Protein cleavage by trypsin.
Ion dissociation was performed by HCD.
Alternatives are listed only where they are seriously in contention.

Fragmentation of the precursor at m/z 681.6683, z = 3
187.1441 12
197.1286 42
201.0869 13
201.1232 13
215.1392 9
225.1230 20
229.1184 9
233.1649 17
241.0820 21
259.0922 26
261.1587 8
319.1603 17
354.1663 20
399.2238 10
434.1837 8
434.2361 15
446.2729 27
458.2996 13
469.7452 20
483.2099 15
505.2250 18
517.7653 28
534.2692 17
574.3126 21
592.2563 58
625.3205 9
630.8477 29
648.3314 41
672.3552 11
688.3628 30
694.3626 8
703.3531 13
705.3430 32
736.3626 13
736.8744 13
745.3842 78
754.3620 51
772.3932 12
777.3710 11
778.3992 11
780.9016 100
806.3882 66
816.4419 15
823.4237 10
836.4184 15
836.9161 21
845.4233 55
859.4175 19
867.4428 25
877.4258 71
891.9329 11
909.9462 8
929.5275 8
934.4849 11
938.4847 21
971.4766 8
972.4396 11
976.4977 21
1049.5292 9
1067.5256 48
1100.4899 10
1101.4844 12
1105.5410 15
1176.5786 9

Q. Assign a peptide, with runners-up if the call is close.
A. {"[-17.0265]-QLEEANDLLRTESDTAVR": 0.99}

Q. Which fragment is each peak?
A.
197.1286,a_2
201.0869,internal EA
201.1232,internal DL-28
225.1230,b_2
229.1184,internal DL
241.0820,internal EE-18
259.0922,internal EE
354.1663,b_3
446.2729,y_4
483.2099,b_4
517.7653,y_9^2
574.3126,y_10^2
630.8477,y_11^2
648.3314,y_6
688.3628,y_12^2
736.8744,y_13-17^2
745.3842,y_13^2
772.3932,y_14-17^2
777.3710,y_7
780.9016,y_14^2
836.4184,y_15-18^2
836.9161,y_15-17^2
845.4233,y_15^2
909.9462,y_16^2

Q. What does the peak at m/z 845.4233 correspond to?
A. The peak at m/z 845.4233 belongs to y_15^2, i.e. the last 15 residues (EANDLLRTESDTAVR), charge 2+.

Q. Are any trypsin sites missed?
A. It contains 1, located after R10.

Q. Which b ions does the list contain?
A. b2, b3 and b4.